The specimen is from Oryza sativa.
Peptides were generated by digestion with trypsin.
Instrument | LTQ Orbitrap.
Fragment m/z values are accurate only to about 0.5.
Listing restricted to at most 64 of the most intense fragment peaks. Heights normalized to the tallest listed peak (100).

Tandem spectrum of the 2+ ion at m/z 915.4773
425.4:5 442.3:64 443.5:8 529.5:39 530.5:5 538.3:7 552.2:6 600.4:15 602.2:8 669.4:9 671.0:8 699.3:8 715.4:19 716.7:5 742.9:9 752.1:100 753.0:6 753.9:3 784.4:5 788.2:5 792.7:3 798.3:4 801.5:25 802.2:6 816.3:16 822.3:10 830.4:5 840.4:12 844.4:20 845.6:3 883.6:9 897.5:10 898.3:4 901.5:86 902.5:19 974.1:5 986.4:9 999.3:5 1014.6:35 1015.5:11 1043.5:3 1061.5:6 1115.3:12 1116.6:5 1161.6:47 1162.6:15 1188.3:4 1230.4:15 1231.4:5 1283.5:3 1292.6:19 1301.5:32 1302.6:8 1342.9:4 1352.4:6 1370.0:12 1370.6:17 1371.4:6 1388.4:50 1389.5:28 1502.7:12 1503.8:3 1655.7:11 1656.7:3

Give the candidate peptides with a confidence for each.
IDVPLMFIGEDASPGLR
Confidence: secure, 99%

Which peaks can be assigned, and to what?
442.3  y(4)
443.5  y(4) isotope
529.5  y(5)
530.5  y(5) isotope
538.3  b(5)
600.4  y(6)
669.4  b(6)
715.4  y(7)
742.9  y(14)-H2O++
752.1  y(14)++
798.3  b(7)-H2O
801.5  y(15)++
816.3  b(7)
844.4  y(8)
845.6  y(8) isotope
883.6  y(9)-H2O
901.5  y(9)
902.5  y(9) isotope
986.4  b(9)
1014.6  y(10)
1015.5  y(10) isotope
1161.6  y(11)
1162.6  y(11) isotope
1230.4  b(11)
1231.4  b(11) isotope
1283.5  b(12)-H2O
1292.6  y(12)
1301.5  b(12)
1302.6  b(12) isotope
1370.6  b(13)-H2O
1388.4  b(13)
1389.5  b(13) isotope
1502.7  y(14)
1503.8  y(14) isotope
1655.7  b(16)
1656.7  b(16) isotope

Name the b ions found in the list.
b5, b6, b7, b9, b11, b12, b13 and b16.

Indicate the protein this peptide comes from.
Uncharacterized protein (P0451D05.4, Q5ZC40), residues 181 to 197; it is shared, with other genes numbering 1.